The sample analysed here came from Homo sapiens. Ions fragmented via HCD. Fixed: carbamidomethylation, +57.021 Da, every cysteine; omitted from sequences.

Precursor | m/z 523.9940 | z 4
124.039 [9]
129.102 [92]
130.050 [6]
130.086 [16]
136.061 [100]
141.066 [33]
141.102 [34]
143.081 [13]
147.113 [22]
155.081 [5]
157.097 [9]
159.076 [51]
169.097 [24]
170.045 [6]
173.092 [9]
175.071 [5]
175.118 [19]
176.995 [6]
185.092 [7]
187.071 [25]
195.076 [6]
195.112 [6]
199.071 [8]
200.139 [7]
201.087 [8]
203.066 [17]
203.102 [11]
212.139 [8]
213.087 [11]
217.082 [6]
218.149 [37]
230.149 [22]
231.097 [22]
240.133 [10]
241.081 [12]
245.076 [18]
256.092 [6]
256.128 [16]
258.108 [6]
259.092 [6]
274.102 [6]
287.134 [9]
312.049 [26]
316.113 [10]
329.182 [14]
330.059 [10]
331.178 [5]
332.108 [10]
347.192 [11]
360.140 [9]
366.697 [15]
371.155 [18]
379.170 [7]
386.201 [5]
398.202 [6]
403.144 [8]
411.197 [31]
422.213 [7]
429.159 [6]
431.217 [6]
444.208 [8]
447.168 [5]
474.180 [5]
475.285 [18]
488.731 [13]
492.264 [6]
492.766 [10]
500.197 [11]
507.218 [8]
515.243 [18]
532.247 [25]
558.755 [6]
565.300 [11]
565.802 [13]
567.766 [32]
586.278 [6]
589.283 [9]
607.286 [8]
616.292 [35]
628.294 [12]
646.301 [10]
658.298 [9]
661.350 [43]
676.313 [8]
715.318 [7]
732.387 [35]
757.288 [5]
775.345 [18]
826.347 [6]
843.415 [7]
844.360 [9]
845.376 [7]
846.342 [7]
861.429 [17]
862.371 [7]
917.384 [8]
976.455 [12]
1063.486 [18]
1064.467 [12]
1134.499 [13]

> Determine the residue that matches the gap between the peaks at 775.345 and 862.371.
With a residue mass of 87.032, serine (S) matches the gap of 87.026.

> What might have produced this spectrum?
GETKTEESPASDEAGEKEAK
Conf.: 99%
Close rivals: nothing close

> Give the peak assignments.
129.102: y1-H2O, 130.086: y1-NH3, 141.102: int. PA-CO, 147.113: y1, 157.097: int. SP-CO, 159.076: a2, 169.097: int. PA, 173.092: int. EA-CO, 175.071: int. SD-CO, 185.092: int. SP, 187.071: b2, 199.071: int. ES-H2O, 200.139: y2-H2O, 201.087: int. EA, 203.066: int. SD, 203.102: int. ET-CO, 212.139: int. TK-H2O, 213.087: int. ET-H2O, 217.082: int. ES, 218.149: y2, 230.149: int. TK, 231.097: int. ET, 241.081: int. EE-H2O, 245.076: int. DE, 256.092: int. ASD-H2O, 256.128: int. SPA, 258.108: int. EAG, 259.092: int. EE, 274.102: int. ASD, 316.113: int. DEA, 329.182: y3-H2O, 331.178: y6++, 332.108: int. SDE, 347.192: y3, 360.140: int. TEE, 366.697: y7++, 371.155: int. PASD, 379.170: b7-H2O++, 386.201: int. AGEK, 398.202: b4-H2O, 403.144: int. ASDE, 411.197: y12+++, 422.213: y8-H2O++, 431.217: y8++, 444.208: int. GEKE, 447.168: int. TEES, 475.285: y4, 488.731: y9++, 500.197: int. PASDE, 532.247: y10++, 558.755: y11-H2O++, 567.766: y11++, 607.286: y12-H2O++, 616.292: y12++, 628.294: b6-H2O, 646.301: b6, 661.350: y6, 715.318: y14-H2O++, 732.387: y7, 775.345: b7, 843.415: y8-H2O, 844.360: b8-H2O, 861.429: y8, 862.371: b8, 976.455: y9, 1063.486: y10